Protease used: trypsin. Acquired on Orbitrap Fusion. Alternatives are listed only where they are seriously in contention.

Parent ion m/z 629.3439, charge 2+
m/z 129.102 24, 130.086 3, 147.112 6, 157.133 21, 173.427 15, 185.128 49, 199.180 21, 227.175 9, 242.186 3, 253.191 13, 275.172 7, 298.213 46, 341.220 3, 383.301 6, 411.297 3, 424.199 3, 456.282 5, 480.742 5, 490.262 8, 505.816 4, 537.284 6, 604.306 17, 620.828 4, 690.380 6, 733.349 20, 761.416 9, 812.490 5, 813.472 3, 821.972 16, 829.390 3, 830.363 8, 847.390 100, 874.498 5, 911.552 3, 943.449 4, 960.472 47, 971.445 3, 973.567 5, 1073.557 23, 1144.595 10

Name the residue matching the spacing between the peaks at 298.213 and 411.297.
Spacing 113.084 -> leucine or isoleucine (L/I), residue mass 113.084.

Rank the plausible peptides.
IALINENSQGAK (99%)

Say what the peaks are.
- y8, 847.39
- b2, 185.13
- y9, 960.47
- b3, 298.21
- y1-H2O, 129.10
- y10, 1073.56
- a2, 157.13
- LI-CO internal, 199.18
- y7, 733.35
- y6, 604.31
- y11, 1144.60
- LI internal, 227.18
- y8-NH3, 830.36
- y5, 490.26
- y3, 275.17
- y1, 147.11
- a4, 383.30
- y10^2, 537.28
- y9^2, 480.74
- precursor-NH3^2, 620.83
- y9-NH3, 943.45
- y1-NH3, 130.09
- b4, 411.30
- LIN internal, 341.22
- y8^2, 424.20